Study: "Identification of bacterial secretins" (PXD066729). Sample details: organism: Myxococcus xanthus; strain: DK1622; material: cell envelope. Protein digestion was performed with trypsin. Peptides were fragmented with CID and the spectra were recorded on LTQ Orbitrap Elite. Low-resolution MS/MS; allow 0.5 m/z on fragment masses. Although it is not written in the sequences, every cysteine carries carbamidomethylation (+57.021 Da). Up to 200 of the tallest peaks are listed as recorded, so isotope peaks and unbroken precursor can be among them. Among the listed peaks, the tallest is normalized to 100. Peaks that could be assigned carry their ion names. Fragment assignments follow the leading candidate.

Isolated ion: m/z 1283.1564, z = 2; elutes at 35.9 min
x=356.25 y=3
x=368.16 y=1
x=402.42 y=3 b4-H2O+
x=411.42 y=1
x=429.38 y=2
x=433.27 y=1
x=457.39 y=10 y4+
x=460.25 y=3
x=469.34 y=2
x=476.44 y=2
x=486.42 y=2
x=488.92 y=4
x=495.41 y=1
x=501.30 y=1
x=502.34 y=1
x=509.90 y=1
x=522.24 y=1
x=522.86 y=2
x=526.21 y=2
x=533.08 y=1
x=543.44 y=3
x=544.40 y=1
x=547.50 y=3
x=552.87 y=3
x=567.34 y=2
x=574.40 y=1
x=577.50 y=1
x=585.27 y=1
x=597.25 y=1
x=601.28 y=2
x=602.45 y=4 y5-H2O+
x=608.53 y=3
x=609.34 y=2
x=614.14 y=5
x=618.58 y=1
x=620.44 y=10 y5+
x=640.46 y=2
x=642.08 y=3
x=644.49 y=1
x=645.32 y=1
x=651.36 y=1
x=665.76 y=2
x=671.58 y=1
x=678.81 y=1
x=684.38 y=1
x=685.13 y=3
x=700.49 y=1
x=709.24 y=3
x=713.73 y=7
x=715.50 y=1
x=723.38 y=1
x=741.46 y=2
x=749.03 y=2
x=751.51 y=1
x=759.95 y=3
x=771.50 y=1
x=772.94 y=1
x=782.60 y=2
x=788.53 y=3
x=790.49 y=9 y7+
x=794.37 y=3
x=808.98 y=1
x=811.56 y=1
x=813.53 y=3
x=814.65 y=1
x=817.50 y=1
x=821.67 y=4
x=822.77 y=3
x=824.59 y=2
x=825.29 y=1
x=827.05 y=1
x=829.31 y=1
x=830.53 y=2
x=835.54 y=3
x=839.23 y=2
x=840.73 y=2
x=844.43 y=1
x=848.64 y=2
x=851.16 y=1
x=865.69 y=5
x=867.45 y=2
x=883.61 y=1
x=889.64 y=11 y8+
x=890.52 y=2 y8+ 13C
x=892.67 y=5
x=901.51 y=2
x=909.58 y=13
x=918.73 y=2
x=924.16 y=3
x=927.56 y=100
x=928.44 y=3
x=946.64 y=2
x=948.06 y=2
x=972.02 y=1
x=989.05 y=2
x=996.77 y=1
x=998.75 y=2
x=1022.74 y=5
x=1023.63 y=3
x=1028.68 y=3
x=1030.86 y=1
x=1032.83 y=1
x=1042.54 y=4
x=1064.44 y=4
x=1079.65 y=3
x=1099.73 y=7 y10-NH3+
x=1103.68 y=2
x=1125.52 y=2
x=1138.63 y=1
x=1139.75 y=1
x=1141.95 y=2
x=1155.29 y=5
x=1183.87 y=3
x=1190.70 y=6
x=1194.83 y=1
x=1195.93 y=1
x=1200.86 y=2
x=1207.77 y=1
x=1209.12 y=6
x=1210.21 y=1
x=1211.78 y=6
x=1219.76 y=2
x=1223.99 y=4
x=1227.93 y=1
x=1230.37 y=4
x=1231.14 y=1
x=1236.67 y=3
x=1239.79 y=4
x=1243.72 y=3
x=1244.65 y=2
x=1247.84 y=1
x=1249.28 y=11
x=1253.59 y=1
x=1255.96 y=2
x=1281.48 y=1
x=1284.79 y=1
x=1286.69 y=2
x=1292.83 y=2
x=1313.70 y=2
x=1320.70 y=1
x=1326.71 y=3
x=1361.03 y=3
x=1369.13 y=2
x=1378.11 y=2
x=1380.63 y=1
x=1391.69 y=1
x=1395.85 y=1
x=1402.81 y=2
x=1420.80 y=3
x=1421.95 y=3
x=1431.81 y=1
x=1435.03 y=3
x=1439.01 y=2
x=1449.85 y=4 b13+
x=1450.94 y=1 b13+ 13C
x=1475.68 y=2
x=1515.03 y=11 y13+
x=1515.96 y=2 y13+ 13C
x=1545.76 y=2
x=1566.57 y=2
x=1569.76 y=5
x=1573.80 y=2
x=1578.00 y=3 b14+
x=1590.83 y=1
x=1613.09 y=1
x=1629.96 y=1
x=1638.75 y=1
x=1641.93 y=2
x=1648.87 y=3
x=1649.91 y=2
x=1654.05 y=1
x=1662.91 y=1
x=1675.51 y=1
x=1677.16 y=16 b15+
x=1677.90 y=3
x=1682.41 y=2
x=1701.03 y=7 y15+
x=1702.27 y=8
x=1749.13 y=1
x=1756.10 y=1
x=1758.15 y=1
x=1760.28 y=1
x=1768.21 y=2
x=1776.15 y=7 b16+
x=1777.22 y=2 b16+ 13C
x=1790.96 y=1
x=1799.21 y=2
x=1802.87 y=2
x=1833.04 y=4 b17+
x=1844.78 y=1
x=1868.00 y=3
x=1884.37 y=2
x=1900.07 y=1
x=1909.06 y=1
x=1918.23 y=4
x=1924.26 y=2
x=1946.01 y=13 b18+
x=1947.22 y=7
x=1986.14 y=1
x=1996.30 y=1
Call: GQAYTTQDADRIEQVVGLYPNVK - firm
Modified residues: none
Formula: C112H177N31O38
Mass error: +4.4 ppm
Share of listed intensity explained: 20%
Bonds covered: 9 of 22
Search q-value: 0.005
Observed mass: 2564.298 Da
Order not shown by the fragments: G1-D8, A9-D10, R11-E13, P20-K23